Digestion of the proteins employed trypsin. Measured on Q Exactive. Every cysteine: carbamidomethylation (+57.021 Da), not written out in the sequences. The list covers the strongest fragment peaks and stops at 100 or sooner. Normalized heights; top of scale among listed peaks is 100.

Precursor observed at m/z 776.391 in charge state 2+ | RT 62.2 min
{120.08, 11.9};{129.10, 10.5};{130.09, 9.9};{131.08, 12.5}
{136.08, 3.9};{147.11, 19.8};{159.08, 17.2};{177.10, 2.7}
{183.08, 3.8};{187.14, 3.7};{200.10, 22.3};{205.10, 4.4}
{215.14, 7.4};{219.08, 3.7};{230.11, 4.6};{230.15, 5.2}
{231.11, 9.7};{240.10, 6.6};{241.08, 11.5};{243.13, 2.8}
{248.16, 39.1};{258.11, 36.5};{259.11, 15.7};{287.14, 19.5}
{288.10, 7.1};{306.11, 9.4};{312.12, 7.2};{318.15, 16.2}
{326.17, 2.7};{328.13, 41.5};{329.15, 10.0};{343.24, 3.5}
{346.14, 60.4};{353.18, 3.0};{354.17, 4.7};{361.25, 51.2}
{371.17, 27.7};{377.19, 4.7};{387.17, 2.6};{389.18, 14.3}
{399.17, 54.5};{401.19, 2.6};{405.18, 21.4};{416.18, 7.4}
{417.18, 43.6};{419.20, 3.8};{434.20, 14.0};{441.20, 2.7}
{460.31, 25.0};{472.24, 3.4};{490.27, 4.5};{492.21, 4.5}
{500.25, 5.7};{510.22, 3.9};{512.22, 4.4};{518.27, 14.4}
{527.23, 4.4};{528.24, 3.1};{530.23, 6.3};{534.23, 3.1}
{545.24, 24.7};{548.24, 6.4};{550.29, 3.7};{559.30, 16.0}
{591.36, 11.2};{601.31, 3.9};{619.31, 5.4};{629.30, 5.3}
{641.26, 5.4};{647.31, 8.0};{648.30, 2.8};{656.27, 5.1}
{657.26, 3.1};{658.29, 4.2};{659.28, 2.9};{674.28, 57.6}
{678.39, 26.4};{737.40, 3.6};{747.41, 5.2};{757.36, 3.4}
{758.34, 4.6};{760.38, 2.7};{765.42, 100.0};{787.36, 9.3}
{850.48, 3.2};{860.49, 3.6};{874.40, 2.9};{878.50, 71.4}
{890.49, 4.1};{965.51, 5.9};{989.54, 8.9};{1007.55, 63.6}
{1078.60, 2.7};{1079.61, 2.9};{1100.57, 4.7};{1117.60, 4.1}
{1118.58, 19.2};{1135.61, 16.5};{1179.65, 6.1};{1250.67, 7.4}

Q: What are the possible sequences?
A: (-17.03)-QFSAQEISSMVLTK, almost certain

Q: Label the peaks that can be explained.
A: imm(F) 120.08 | y1-H2O 129.10 | y1-NH3 130.09 | int SA-CO 131.08 | y1 147.11 | int SA 159.08 | int LT-CO 187.14 | int AQ 200.10 | int LT 215.14 | int SM 219.08 | int QE-CO 230.11 | y2-H2O 230.15 | a2 231.11 | int QE-H2O 240.10 | int EI 243.13 | y2 248.16 | int QE 258.11 | b2 259.11 | int SAQ 287.14 | int SSM-H2O 288.10 | int SSM 306.11 | a3 318.15 | b3-H2O 328.13 | int AQE 329.15 | y3-H2O 343.24 | b3 346.14 | y3 361.25 | a4 389.18 | b4-H2O 399.17 | int SSMV 405.18 | int SAQE 416.18 | b4 417.18 | int ISSM 419.20 | int FSAQ 434.20 | y4 460.31 | b5-H2O 527.23 | b5 545.24 | y10-H2O++ 559.30 | y5 591.36 | b6-H2O 656.27 | b6-NH3 657.26 | b6 674.28 | y6 678.39 | y7-H2O 747.41 | y7 765.42 | b7 787.36 | y8-H2O 860.49 | b8 874.40 | y8 878.50 | y9-H2O 989.54 | y9 1007.55 | y10-H2O 1117.60 | y10-NH3 1118.58 | y10 1135.61
Further peaks fit a co-eluting peptide: FGTEIITDTVATLDLSSRPYK, charge 3, m/z 776.41; its peaks: b2 205.10 | y6 737.40 | y7 850.48 | y8 965.51 | y9 1078.60 | y11 1250.67